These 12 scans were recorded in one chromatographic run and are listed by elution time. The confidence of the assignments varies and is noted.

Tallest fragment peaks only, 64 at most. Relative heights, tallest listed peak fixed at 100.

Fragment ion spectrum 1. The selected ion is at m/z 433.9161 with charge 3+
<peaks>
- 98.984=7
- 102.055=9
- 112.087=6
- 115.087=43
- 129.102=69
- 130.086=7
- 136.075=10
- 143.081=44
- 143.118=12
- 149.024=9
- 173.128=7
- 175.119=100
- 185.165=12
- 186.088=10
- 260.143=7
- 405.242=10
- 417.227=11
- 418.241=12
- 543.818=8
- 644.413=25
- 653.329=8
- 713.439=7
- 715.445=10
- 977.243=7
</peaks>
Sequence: AAAGADKALITAAR (90%)
Explained peaks:
175.119: y1
418.241: y4
644.413: y6
715.445: y7
543.818: y11++
143.081: b2
115.087: a2
112.087: immonium R-NH3

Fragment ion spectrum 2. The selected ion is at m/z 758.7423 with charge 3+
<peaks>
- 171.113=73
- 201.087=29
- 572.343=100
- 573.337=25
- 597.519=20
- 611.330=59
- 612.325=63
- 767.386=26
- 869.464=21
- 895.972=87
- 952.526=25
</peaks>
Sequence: VAAELGVEHRPVIESDPEKAK (60%); or anything else (40%)
Explained peaks:
572.343: y5
895.972: y16++
952.526: y17++
171.113: b2
201.087: int AE

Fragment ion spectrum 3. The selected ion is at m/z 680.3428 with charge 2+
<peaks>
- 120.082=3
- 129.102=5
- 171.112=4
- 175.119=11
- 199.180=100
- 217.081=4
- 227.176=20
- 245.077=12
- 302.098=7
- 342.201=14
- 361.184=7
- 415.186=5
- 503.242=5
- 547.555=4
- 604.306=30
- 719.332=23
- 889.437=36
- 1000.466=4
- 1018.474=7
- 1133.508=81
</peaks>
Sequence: LIDEGLDSGVGER (99%)
Explained peaks:
175.119: y1
361.184: y3
604.306: y6
719.332: y7
889.437: y9
1018.474: y10
1133.508: y11
227.176: b2
342.201: b3
1000.466: y10-H2O
199.180: a2
171.112: int GL
217.081: int DE-CO
245.077: int DE
302.098: int DEG

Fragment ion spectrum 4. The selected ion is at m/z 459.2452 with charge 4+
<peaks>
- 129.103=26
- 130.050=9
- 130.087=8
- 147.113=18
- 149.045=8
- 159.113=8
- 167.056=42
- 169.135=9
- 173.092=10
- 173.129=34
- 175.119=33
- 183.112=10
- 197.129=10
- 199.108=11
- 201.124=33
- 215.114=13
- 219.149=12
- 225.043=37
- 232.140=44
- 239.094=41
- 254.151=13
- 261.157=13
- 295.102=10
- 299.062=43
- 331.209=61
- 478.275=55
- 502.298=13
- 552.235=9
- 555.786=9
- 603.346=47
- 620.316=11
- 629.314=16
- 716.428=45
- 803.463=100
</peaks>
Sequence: ATVVHGHTPVEEVFVGR (90%)
Explained peaks:
175.119: y1
232.140: y2
331.209: y3
478.275: y4
173.092: b2
629.314: b12++
215.114: y2-NH3
254.151: b3-H2O
555.786: b11-H2O++

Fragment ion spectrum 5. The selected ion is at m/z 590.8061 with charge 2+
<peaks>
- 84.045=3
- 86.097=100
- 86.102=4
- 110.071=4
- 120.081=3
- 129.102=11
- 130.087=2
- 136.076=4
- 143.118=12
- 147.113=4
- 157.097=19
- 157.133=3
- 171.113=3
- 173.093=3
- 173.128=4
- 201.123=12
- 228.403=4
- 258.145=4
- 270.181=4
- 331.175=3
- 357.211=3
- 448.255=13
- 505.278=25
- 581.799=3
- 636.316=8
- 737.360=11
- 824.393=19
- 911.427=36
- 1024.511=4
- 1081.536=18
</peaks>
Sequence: VGLSSTMGPGFK (99%)
Explained peaks:
147.113: y1
448.255: y4
505.278: y5
636.316: y6
737.360: y7
824.393: y8
911.427: y9
1024.511: y10
1081.536: y11
157.097: b2
270.181: b3
357.211: b4
130.087: y1-NH3
129.102: a2
581.799: prec-H2O++
143.118: int GL-CO
171.113: int GL
173.128: int LS-CO
201.123: int LS
258.145: int GLS
86.097: immonium L/I
120.081: immonium F

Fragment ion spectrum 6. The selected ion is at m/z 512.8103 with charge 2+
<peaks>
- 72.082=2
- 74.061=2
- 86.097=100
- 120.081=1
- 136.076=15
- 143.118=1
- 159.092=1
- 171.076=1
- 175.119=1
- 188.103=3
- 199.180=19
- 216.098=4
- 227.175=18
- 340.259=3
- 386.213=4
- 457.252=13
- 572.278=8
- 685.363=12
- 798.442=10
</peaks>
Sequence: ILILDAPGGR (99%)
Explained peaks:
175.119: y1
386.213: y4
457.252: y5
572.278: y6
685.363: y7
798.442: y8
227.175: b2
340.259: b3
199.180: a2
86.097: immonium L/I

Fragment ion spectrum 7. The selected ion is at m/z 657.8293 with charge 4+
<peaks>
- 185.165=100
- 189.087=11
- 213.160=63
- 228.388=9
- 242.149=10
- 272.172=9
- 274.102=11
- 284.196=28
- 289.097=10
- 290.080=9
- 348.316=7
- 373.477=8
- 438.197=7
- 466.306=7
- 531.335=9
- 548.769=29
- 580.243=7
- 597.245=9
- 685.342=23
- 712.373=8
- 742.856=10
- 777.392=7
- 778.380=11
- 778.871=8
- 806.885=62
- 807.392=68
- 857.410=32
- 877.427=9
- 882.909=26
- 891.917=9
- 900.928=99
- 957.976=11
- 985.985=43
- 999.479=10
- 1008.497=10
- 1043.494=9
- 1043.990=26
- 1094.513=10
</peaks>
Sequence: VIAASTDGLSTGADEIAHASDDLSRR (90%)
Explained peaks:
531.335: y4
685.342: y12++
742.856: y13++
778.380: y14++
806.885: y15++
857.410: y16++
900.928: y17++
985.985: y19++
1043.494: y20++
213.160: b2
284.196: b3
891.917: y17-H2O++
185.165: a2
189.087: int ST
274.102: int TDG
807.392: y15++ 13C

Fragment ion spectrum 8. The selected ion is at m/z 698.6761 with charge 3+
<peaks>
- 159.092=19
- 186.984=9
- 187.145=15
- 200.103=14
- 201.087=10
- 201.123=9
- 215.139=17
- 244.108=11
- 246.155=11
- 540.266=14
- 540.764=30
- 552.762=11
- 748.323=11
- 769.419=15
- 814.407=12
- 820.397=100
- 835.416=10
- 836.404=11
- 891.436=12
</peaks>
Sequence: WGLPKDYPM[Oxidation]VAPNYAEAR (90%)
Explained peaks:
246.155: y2
820.397: y7
891.436: y8
244.108: b2
552.762: b9++
748.323: y13-NH3++
201.087: int AE
159.092: immonium W

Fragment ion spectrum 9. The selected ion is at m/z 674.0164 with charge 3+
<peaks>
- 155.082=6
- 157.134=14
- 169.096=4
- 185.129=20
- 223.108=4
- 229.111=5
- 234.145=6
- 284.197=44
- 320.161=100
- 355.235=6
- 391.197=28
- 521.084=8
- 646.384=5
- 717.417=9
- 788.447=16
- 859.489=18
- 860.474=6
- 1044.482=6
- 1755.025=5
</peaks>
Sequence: GGKTPNYDAASVAAAAEVLSK (90%)
Explained peaks:
234.145: y2
646.384: y6
717.417: y7
788.447: y8
859.489: y9
1044.482: b11-H2O

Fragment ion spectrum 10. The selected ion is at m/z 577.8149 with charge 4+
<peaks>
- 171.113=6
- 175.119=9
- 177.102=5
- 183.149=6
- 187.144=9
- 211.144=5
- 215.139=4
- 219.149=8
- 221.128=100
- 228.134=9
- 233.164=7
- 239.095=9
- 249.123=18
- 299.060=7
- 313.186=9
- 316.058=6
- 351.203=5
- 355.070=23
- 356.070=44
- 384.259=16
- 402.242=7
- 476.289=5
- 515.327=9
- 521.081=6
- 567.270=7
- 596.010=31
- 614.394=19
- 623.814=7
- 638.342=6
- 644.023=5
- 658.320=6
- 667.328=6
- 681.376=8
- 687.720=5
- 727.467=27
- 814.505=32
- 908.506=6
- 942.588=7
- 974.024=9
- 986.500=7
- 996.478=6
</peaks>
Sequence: TFLGEVGPRPSTDHSLVLLNR (90%)
Explained peaks:
175.119: y1
402.242: y3
515.327: y4
614.394: y5
814.505: y7
476.289: y8++
974.024: y18++
249.123: b2
221.128: a2

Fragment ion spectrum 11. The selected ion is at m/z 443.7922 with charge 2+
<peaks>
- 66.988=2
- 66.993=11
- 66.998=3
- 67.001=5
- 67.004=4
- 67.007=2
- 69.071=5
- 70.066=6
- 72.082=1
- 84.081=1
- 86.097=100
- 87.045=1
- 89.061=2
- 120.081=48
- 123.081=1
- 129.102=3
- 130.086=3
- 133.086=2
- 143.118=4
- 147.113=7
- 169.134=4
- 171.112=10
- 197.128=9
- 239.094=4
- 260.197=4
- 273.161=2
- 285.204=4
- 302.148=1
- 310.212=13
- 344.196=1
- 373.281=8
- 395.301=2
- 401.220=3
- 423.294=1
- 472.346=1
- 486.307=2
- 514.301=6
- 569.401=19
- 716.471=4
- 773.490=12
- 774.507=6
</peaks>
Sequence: IGFPVLIK (95%)
Explained peaks:
147.113: y1
260.197: y2
373.281: y3
472.346: y4
569.401: y5
285.204: y5++
716.471: y6
773.490: y7
171.112: b2
514.301: b5
129.102: y1-H2O
130.086: y1-NH3
143.118: a2
486.307: a5
169.134: int PV-CO
197.128: int PV
302.148: int GFP
310.212: int PVL
344.196: int FPV
401.220: int GFPV
423.294: int PVLI
70.066: immonium P
72.082: immonium V
84.081: immonium K-NH3
86.097: immonium L/I
120.081: immonium F

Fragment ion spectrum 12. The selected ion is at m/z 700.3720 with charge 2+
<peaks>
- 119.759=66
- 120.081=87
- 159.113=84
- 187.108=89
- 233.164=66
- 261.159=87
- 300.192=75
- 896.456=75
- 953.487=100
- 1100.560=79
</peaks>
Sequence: SVLFGGEGLFFAR (90%)
Explained peaks:
896.456: y8
953.487: y9
1100.560: y10
187.108: b2
300.192: b3
159.113: a2
233.164: int LF-CO
261.159: int LF
120.081: immonium F

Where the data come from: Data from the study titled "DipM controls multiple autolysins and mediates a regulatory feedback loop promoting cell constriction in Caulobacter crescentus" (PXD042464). organism=Caulobacter vibrioides. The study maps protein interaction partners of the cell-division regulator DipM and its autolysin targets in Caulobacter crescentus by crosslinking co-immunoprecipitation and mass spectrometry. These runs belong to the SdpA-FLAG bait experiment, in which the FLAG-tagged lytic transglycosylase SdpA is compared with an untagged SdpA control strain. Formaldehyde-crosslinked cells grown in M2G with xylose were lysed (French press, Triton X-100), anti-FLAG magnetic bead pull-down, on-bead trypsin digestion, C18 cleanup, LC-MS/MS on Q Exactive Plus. Sample conditions: strain: NA1000 derivative; material: cells; extract: anti-FLAG co-immunoprecipitation after formaldehyde crosslinking. Proteins were digested with trypsin. Spectra were acquired by HCD fragmentation; the instrument was Q Exactive Plus.